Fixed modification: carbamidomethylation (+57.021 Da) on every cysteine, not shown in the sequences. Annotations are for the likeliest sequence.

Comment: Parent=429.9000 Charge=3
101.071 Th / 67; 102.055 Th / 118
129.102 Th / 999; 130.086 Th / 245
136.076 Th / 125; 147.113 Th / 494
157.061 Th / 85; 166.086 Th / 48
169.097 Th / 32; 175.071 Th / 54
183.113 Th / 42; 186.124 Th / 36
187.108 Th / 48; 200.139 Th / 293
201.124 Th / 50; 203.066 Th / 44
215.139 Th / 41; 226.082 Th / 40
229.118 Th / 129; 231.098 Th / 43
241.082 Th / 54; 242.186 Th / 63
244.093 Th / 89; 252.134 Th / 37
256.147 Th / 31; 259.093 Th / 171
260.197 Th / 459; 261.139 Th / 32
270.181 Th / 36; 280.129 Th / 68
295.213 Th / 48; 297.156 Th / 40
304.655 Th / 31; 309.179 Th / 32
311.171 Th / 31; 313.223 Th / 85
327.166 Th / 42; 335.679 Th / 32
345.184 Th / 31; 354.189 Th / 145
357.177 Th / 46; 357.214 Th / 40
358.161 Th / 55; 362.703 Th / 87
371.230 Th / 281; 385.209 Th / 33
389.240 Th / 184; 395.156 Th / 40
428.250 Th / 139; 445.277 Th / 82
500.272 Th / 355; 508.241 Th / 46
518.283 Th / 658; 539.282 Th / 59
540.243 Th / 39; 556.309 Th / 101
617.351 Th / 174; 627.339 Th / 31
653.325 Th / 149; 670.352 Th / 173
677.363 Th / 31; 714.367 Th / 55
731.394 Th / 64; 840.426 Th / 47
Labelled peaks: y1 = 147.11; y2 = 260.20; y3 = 389.24; y4 = 518.28; y5 = 617.35; y5²⁺ = 309.18; y6 = 731.39; b2 = 200.14; b3 = 313.22; b4 = 428.25; b5 = 556.31; b6 = 670.35; b6²⁺ = 335.68; y1-H2O = 129.10; y1-NH3 = 130.09; y2-H2O = 242.19; y3-H2O = 371.23; y4-H2O = 500.27; y6-NH3 = 714.37; b2-NH3 = 183.11; b3-H2O = 295.21; b5-NH3 = 539.28; b6-NH3 = 653.33; b6-NH3²⁺ = 327.17; internal ID-CO = 201.12; internal ID = 229.12; internal EE-CO = 231.10; internal EE-H2O = 241.08; internal DQ = 244.09; internal EE = 259.09; internal IDQ = 357.18; internal KID = 357.21; internal VEE = 358.16; imm(Q) = 101.07; imm(E) = 102.06
Ranked matches:
* AKIDQNVEELK picked at isotope +1 [90%]
Monoisotopic mass: 1285.6878 Da; Share of listed intensity explained: 81%; Residues whose order the peaks leave open: A1-K2

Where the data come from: Taxonomy: Homo sapiens. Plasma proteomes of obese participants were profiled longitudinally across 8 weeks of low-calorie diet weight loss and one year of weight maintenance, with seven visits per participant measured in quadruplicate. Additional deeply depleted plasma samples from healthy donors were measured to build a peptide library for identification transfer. The sample: material: blood plasma; clinical group: obesity; extract: undepleted plasma digest. The peptides come from proteins digested with trypsin. Fragmentation was done with HCD.